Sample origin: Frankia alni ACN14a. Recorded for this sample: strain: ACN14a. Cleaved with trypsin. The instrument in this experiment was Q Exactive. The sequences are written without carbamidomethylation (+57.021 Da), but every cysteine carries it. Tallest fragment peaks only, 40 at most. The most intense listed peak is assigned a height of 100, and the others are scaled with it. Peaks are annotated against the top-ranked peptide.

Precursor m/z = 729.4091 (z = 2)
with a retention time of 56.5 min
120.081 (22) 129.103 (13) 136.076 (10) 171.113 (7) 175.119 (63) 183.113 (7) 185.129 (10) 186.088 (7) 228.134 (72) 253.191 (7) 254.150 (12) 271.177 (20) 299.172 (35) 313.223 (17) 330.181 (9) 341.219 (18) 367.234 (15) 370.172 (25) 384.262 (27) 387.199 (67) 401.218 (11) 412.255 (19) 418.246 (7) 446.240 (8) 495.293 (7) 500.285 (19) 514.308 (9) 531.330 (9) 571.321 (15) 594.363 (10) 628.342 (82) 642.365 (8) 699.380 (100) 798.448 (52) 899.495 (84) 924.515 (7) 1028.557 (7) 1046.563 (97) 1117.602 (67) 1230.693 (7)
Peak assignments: 175.12 = y1 +R | 387.20 = y3 +PD | 500.29 = y4 +I | 571.32 = y5 +A | 628.34 = y6 +G | 699.38 = y7 +A | 798.45 = y8 +V | 899.50 = y9 +T | 1046.56 = y10 +F | 1117.60 = y11 +A | 1230.69 = y12 +L | 228.13 = b3 +GGL | 341.22 = b4 +L | 412.26 = b5 +A | 370.17 = y3-NH3 | 1028.56 = y10-H2O | 642.37 = b7-H2O | 313.22 = a4 | 384.26 = a5 | 171.11 = internal-GL | 185.13 = internal-LA | 299.17 = internal-VAGA | 120.08 = F immonium
Candidate peptides:
* GGLLAFTVAGAIPDR	99%
PTMs: none; Theoretical neutral mass: 1456.8038 Da; Share of listed intensity explained: 84%; Protein's organism: Frankia alni; Neutral mass: 1456.804 Da